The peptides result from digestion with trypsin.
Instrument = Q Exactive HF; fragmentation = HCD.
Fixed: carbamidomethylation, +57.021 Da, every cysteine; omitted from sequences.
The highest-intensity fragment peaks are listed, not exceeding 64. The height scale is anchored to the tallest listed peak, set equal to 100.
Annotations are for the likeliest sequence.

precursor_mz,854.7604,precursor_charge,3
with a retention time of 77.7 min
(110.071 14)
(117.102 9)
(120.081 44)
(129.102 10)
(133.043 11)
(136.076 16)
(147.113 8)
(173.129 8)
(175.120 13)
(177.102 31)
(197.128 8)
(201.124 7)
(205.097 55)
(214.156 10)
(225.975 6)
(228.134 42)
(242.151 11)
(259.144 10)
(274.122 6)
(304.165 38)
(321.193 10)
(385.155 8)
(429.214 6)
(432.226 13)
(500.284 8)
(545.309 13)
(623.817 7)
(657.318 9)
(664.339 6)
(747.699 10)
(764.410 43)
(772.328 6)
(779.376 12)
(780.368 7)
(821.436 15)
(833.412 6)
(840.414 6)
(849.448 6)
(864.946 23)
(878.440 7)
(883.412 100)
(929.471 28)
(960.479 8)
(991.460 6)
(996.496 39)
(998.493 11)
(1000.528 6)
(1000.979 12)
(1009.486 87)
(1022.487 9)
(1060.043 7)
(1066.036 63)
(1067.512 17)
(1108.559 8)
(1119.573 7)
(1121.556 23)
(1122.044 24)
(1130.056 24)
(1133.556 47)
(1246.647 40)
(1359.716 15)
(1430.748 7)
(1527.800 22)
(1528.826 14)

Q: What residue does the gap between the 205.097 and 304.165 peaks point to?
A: Peak-to-peak difference 99.068; matches valine (V), residue mass 99.068.

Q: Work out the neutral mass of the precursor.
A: Multiplying (m/z − 1.00728) by 3 gives a neutral mass of 2561.259 Da.

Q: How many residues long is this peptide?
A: Residues: 22.

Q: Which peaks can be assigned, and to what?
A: 110.071 [H immonium], 120.081 [F immonium], 133.043 [C(cam) immonium], 175.120 [y1], 177.102 [a2], 205.097 [b2], 214.156 [internal-QL-CO], 228.134 [internal-VQ], 242.151 [internal-QL], 274.122 [internal-LC], 304.165 [b3], 432.226 [b4], 545.309 [b5], 623.817 [y10²⁺], 657.318 [y5], 764.410 [y13²⁺], 821.436 [y14²⁺], 864.946 [y15²⁺], 883.412 [y7], 929.471 [y16²⁺], 996.496 [y8], 1000.979 [y17-NH3²⁺], 1009.486 [y17²⁺], 1066.036 [y18²⁺], 1121.556 [y19-NH3²⁺], 1130.056 [y19²⁺], 1133.556 [y9], 1246.647 [y10], 1359.716 [y11], 1430.748 [y12], 1527.800 [y13]

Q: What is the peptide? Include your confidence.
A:
  GFVQLCESNPAILHLPEMGFFR (prob. 99%)

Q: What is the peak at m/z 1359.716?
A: m/z 1359.716 corresponds to y11, i.e. the last 11 residues (ILHLPEMGFFR), charge 1+.

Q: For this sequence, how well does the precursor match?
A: A theoretical m/z of 854.7593 puts the error at +1.3 ppm.

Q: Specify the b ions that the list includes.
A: b2, b3, b4 and b5.